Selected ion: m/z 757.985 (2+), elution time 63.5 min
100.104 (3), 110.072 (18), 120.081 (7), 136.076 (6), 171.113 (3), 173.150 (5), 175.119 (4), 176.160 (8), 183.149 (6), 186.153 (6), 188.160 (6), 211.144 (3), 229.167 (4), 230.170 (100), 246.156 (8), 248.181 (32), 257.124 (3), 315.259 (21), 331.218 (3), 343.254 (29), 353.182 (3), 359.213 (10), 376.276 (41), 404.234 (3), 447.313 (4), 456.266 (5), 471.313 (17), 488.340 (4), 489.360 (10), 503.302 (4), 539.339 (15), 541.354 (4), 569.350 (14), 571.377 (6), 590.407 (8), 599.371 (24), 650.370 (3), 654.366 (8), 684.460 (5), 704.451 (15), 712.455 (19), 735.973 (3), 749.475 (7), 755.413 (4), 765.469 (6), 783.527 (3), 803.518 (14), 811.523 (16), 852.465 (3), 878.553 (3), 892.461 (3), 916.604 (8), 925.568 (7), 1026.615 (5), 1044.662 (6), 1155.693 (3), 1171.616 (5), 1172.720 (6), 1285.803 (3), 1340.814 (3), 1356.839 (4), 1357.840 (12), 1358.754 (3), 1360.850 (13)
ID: [TMT6plex]-IQQLVNTLK[TMT6plex] (prob. 0.99)
Mods: a TMT 6/10/11-plex tag on the N-terminus and a TMT 6/10/11-plex tag on K9; Matched intensity: 59%; Bond coverage: 8 of 8; Source protein: Disco interacting protein 2 homolog C (Dip2c, E9PWR4); Organism: Mus musculus; Neutral mass: 1513.955 Da; Order taken from the database: none
Explained peaks:
100.104 3 unassigned
110.072 18 unassigned
120.081 7 unassigned
136.076 6 unassigned
171.113 3 unassigned
173.150 5 unassigned
175.119 4 unassigned
176.160 8 unassigned
183.149 6 unassigned
186.153 6 unassigned
188.160 6 unassigned
211.144 3 unassigned
229.167 4 unassigned
230.170 100 intact tag
246.156 8 unassigned
248.181 32 unassigned
257.124 3 QQ internal
315.259 21 a1
331.218 3 unassigned
343.254 29 b1
353.182 3 unassigned
359.213 10 unassigned
376.276 41 y1
404.234 3 unassigned
447.313 4 unassigned
456.266 5 unassigned
471.313 17 b2
488.340 4 unassigned
489.360 10 y2
503.302 4 unassigned
539.339 15 unassigned
541.354 4 unassigned
569.350 14 unassigned
571.377 6 a3
590.407 8 y3
599.371 24 b3
650.370 3 unassigned
654.366 8 unassigned
684.460 5 a4
704.451 15 y4
712.455 19 b4
735.973 3 unassigned
749.475 7 p-NH3 2+
755.413 4 unassigned
765.469 6 unassigned
783.527 3 a5
803.518 14 y5
811.523 16 b5
852.465 3 unassigned
878.553 3 unassigned
892.461 3 unassigned
916.604 8 y6
925.568 7 b6
1026.615 5 b7
1044.662 6 y7
1155.693 3 y8-NH3
1171.616 5 unassigned
1172.720 6 y8
1285.803 3 unassigned
1340.814 3 unassigned
1356.839 4 unassigned
1357.840 12 unassigned
1358.754 3 unassigned
1360.850 13 unassigned

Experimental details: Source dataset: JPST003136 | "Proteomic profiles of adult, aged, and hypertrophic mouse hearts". The biological material was derived from Mus musculus. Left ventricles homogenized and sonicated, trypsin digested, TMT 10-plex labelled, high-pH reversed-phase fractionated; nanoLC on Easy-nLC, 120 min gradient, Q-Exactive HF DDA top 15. Sample details: strain: C57BL/6J; material: heart left ventricle. Cleaved with trypsin. Peptide fragmentation: HCD.